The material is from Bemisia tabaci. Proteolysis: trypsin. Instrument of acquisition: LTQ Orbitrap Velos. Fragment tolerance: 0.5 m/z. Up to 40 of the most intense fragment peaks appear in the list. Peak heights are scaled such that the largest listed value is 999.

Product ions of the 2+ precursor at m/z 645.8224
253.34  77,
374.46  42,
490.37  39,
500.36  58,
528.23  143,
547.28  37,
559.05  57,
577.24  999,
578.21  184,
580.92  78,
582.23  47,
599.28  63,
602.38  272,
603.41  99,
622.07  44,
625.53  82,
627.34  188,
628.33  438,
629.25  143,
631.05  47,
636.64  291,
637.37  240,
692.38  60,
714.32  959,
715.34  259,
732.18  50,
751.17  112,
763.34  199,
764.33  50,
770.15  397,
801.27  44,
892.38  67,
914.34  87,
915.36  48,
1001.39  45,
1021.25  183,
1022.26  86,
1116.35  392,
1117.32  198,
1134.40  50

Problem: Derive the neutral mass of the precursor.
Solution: Evaluating 2 × (m/z − 1.00728) gives 1289.630 Da.

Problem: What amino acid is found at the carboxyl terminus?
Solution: Arginine, i.e. R.

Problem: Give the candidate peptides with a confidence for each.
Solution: LREEADSLSDR
Estimated probability: 0.90

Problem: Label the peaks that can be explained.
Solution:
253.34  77 n/a,
374.46  42 n/a,
490.37  39 y4,
500.36  58 a4,
528.23  143 b4,
547.28  37 n/a,
559.05  57 n/a,
577.24  999 y5,
578.21  184 y5 isotope,
580.92  78 n/a,
582.23  47 b5-NH3,
599.28  63 b5,
602.38  272 n/a,
603.41  99 n/a,
622.07  44 n/a,
625.53  82 n/a,
627.34  188 n/a,
628.33  438 n/a,
629.25  143 n/a,
631.05  47 n/a,
636.64  291 parent-H2O 2+,
637.37  240 n/a,
692.38  60 y6,
714.32  959 b6,
715.34  259 b6 isotope,
732.18  50 n/a,
751.17  112 n/a,
763.34  199 y7,
764.33  50 y7 isotope,
770.15  397 n/a,
801.27  44 b7,
892.38  67 y8,
914.34  87 b8,
915.36  48 b8 isotope,
1001.39  45 b9,
1021.25  183 y9,
1022.26  86 y9 isotope,
1116.35  392 b10,
1117.32  198 b10 isotope,
1134.40  50 n/a

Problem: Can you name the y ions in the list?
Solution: y4, y5, y6, y7, y8 and y9.